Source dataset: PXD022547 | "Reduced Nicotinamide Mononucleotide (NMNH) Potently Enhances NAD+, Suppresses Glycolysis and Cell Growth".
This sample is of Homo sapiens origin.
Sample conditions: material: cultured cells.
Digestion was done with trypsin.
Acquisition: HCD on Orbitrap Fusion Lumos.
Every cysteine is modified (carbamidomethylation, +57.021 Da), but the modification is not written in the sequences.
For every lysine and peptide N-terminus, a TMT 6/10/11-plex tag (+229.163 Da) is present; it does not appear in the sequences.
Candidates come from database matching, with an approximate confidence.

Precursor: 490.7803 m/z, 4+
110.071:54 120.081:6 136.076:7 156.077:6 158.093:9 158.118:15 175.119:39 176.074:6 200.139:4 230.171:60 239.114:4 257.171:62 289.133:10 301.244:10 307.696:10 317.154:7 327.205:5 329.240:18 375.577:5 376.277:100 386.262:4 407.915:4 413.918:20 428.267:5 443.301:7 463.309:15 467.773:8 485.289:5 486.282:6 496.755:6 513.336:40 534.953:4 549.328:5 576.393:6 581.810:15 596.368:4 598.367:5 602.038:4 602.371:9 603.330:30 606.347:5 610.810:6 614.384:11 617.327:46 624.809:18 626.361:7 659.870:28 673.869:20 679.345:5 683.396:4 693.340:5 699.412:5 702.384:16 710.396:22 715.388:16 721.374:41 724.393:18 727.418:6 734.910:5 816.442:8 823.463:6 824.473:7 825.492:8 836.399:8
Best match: VYGGDDRIGALTHK, probability 0.99
Modifications: only the fixed ones
Formula: C81[13C]8H144N22[15N]2O25
Theoretical neutral mass: 1959.0944 Da
Mass error: -1.2 ppm
Explained intensity: 63%
Cleavages seen: 13 of 13
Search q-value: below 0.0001
Protein match: Hydroxyacylglutathione hydrolase, mitochondrial (HAGH, Q16775)
Taxon: Homo sapiens
Observed mass: 1959.092 Da
Assignments:
110.071 54 Imm-H
120.081 6 ?
136.076 7 Imm-Y
156.077 6 ?
158.093 9 ?
158.118 15 ?
175.119 39 ?
176.074 6 ?
200.139 4 ?
230.171 60 whole tag
239.114 4 internal TH
257.171 62 y2²⁺
289.133 10 ?
301.244 10 a1
307.696 10 y3²⁺
317.154 7 ?
327.205 5 ?
329.240 18 b1
375.577 5 y8³⁺
376.277 100 y1
386.262 4 ?
407.915 4 ?
413.918 20 y9³⁺
428.267 5 y6²⁺
443.301 7 ?
463.309 15 ?
467.773 8 ?
485.289 5 ?
486.282 6 prec-H2O⁴⁺
496.755 6 b7²⁺
513.336 40 y2
534.953 4 ?
549.328 5 b3
576.393 6 ?
581.810 15 b9²⁺
596.368 4 y3-H2O
598.367 5 ?
602.038 4 ?
602.371 9 ?
603.330 30 ?
606.347 5 b4
610.810 6 ?
614.384 11 y3
617.327 46 b10²⁺
624.809 18 ?
626.361 7 ?
659.870 28 ?
673.869 20 b11²⁺
679.345 5 ?
683.396 4 ?
693.340 5 ?
699.412 5 ?
702.384 16 ?
710.396 22 ?
715.388 16 b12-H2O²⁺
721.374 41 b5
724.393 18 b12²⁺
727.418 6 ?
734.910 5 y12²⁺
816.442 8 y13²⁺
823.463 6 ?
824.473 7 ?
825.492 8 ?
836.399 8 b6